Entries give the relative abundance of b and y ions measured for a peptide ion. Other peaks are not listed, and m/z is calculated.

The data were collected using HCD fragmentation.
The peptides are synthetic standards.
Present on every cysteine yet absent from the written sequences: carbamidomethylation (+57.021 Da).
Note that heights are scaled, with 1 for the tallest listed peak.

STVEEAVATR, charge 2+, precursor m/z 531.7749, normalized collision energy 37
175.119 0.293 = y1
189.087 0.424 = b2
276.167 0.122 = y2
288.155 0.041 = b3
347.204 0.374 = y3
417.198 0.031 = b4
446.272 0.315 = y4
517.309 0.683 = y5
546.241 0.006 = b5
617.278 0.003 = b6
646.352 0.794 = y6
775.394 1.000 = y7
874.463 0.402 = y8
975.511 0.006 = y9

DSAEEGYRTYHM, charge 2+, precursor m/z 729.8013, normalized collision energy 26
150.058 0.023 = y1
203.066 0.074 = b2
274.103 0.065 = b3
287.117 0.501 = y2
403.146 0.136 = b4
450.181 0.055 = y3
454.691 0.006 = b8++
464.211 0.044 = y7++
505.215 0.029 = b9++
528.732 0.112 = y8++
532.189 0.056 = b5
551.228 0.056 = y4
586.746 0.007 = b10++
589.210 0.025 = b6
593.253 0.148 = y9++
628.772 0.271 = y10++
655.276 1.000 = b11++
672.288 0.475 = y11++
707.329 0.129 = y5
752.273 0.014 = b7
870.393 0.068 = y6
908.374 0.057 = b8
927.414 0.313 = y7
1009.422 0.068 = b9
1056.457 0.216 = y8
1172.485 0.460 = b10
1185.499 0.100 = y9
1256.536 0.034 = y10
1309.544 0.017 = b11

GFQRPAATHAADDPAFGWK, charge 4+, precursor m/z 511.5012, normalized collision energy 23
147.113 0.027 = y1
205.097 0.025 = b2
245.132 0.004 = b4++
269.145 0.069 = y4++
333.192 0.019 = y2
353.190 0.058 = y6++
390.214 0.120 = y3
446.878 0.031 = b13+++
479.229 0.057 = b14+++
483.749 0.013 = b9++
489.257 0.004 = b4
518.916 0.005 = y15+++
519.267 0.024 = b10++
537.282 0.469 = y4
554.786 0.007 = b11++
570.950 0.025 = y16+++
608.319 0.081 = y5
612.299 0.031 = b12++
613.636 0.204 = y17+++
669.813 1.000 = b13++
705.372 0.027 = y6
718.339 0.171 = b14++
753.858 0.181 = b15++
777.870 0.012 = y15++

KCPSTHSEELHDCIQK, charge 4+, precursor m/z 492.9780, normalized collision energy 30
147.113 0.498 = y1
275.171 0.145 = y2
289.133 0.182 = b2
356.166 0.189 = b6++
388.255 0.058 = y3
400.690 0.334 = y6++
436.200 0.050 = b11+++
457.232 0.509 = y7++
465.882 0.236 = y11+++
474.542 0.183 = b12+++
499.565 0.062 = y12+++
527.886 0.686 = b13+++
528.724 0.461 = b9++
548.286 0.302 = y4
560.926 1.000 = y14+++
565.580 0.146 = b14+++
574.265 0.141 = b5
585.266 0.285 = b10++
586.274 0.158 = y9++
608.266 0.291 = b15+++
614.270 0.715 = y15+++
629.790 0.804 = y10++
663.313 0.613 = y5
698.320 0.136 = y11++
711.309 0.195 = b12++
748.844 0.155 = y12++
791.325 0.157 = b13++
792.360 0.188 = y13++
800.372 0.180 = y6
847.867 0.181 = b14++
913.456 0.072 = y7

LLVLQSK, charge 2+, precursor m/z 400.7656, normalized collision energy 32
147.113 0.074 = y1
227.175 0.405 = b2
234.145 0.422 = y2
287.682 0.009 = y5++
326.244 0.054 = b3
362.203 0.301 = y3
475.287 0.536 = y4
574.356 1.000 = y5
687.440 0.289 = y6

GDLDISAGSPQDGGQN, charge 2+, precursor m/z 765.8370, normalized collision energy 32
133.061 0.109 = y1
286.140 0.161 = b3
401.167 0.450 = b4
514.251 0.109 = b5
715.301 1.000 = y7
802.333 0.063 = y8
859.354 0.080 = y9
930.391 0.068 = y10
1017.423 0.103 = y11

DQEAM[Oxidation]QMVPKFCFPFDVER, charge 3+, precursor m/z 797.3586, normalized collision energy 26
175.119 0.066 = y1
244.093 0.370 = b2
373.135 0.180 = b3
381.693 0.092 = y6++
403.230 0.047 = y3
444.173 0.083 = b4
591.208 0.068 = b5
665.325 0.022 = y5
672.824 0.040 = y10++
719.266 0.030 = b6
721.350 1.000 = y11++
762.378 0.259 = y6
770.884 0.263 = y12++
814.849 0.017 = b13++
836.405 0.156 = y13++
850.307 0.085 = b7
900.434 0.228 = y14++
909.446 0.094 = y7
949.375 0.137 = b8
973.952 0.297 = y15++
1009.470 0.305 = y16++
1069.477 0.059 = y8
1073.992 0.389 = y17++
1216.546 0.056 = y9
1441.693 0.078 = y11

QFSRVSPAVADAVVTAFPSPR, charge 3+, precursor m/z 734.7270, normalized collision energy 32
175.119 0.341 = y1
272.172 0.150 = y2
276.134 0.163 = b2
437.233 0.252 = b8++
437.743 0.086 = y8++
456.257 0.551 = y4
486.767 0.298 = b9++
487.277 0.085 = y9++
522.285 0.243 = b10++
522.795 0.091 = y10++
579.799 1.000 = b11++
580.309 0.430 = y11++
603.325 0.663 = y5
615.317 0.834 = b12++
615.828 0.469 = y12++
618.336 0.082 = b5
664.852 0.195 = b13++
665.362 0.073 = y13++
674.362 0.560 = y6
705.368 0.245 = b6
714.386 0.096 = b14++
775.410 0.870 = y7
800.428 0.082 = b16++
873.458 0.224 = b8
874.478 0.985 = y8
972.526 0.209 = b9
973.547 0.297 = y9
1158.590 0.127 = b11
1159.611 0.101 = y11
1229.627 0.166 = b12
1230.648 0.164 = y12

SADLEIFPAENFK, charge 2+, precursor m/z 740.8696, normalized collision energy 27
147.113 0.016 = y1
159.076 0.091 = b2
274.103 0.596 = b3
294.181 0.024 = y2
353.182 0.016 = y6++
387.187 0.187 = b4
408.224 0.086 = y3
426.716 0.010 = y7++
483.258 0.004 = y8++
516.230 0.407 = b5
537.267 0.046 = y4
608.304 0.042 = y5
629.314 0.162 = b6
705.357 0.955 = y6
776.383 0.049 = b7
852.425 1.000 = y7
944.472 0.004 = b9
965.509 0.591 = y8
1094.552 0.386 = y9
1207.636 0.066 = y10
1322.663 0.048 = y11
1334.626 0.003 = b12

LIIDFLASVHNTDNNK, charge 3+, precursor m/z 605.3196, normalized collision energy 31
147.113 0.115 = y1
227.175 1.000 = b2
261.156 0.231 = y2
340.259 0.041 = b3
353.162 0.015 = y6++
375.199 0.199 = y3
421.691 0.116 = y7++
455.286 0.036 = b4
471.225 0.015 = y8++
490.226 0.055 = y4
514.741 0.116 = y9++
550.260 0.354 = y10++
591.273 0.120 = y5
602.355 0.032 = b5
606.802 0.272 = y11++
680.336 0.485 = y12++
705.316 0.301 = y6
737.850 0.614 = y13++
794.392 0.874 = y14++
842.375 0.595 = y7
850.934 0.061 = y15++
941.444 0.170 = y8
1028.476 0.424 = y9
1099.513 0.447 = y10
1212.597 0.115 = y11
1359.665 0.022 = y12
1474.692 0.016 = y13

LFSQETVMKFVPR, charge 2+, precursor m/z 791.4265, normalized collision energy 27
175.119 0.099 = y1
261.160 0.218 = b2
272.172 0.286 = y2
371.240 0.210 = y3
476.250 0.037 = b4
518.309 0.242 = y4
605.293 0.052 = b5
617.834 0.158 = y10++
646.404 0.205 = y5
661.350 1.000 = y11++
706.341 0.037 = b6
734.884 0.401 = y12++
777.444 0.444 = y6
876.512 0.254 = y7
977.560 0.433 = y8
1106.603 0.298 = y9
1211.613 0.127 = b10
1234.661 0.111 = y10
1310.681 0.114 = b11
1321.693 0.243 = y11

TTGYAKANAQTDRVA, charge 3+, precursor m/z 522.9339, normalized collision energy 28
189.123 0.003 = y2
203.103 0.228 = b2
260.124 0.013 = b3
281.153 0.007 = y5++
345.182 0.007 = y6++
345.224 0.020 = y3
380.701 0.006 = y7++
423.187 0.009 = b4
439.722 0.004 = b9++
460.251 0.032 = y4
473.241 0.008 = y9++
503.751 0.005 = b10++
537.289 0.046 = y10++
561.299 0.122 = y5
572.807 0.118 = y11++
654.339 0.093 = y12++
682.849 1.000 = y13++
689.358 0.042 = y6
693.357 0.008 = b7
733.373 0.120 = y14++
739.373 0.006 = b14++
760.395 0.022 = y7
874.438 0.029 = y8
878.437 0.009 = b9
945.475 0.043 = y9
1073.570 0.008 = y10
1144.607 0.004 = y11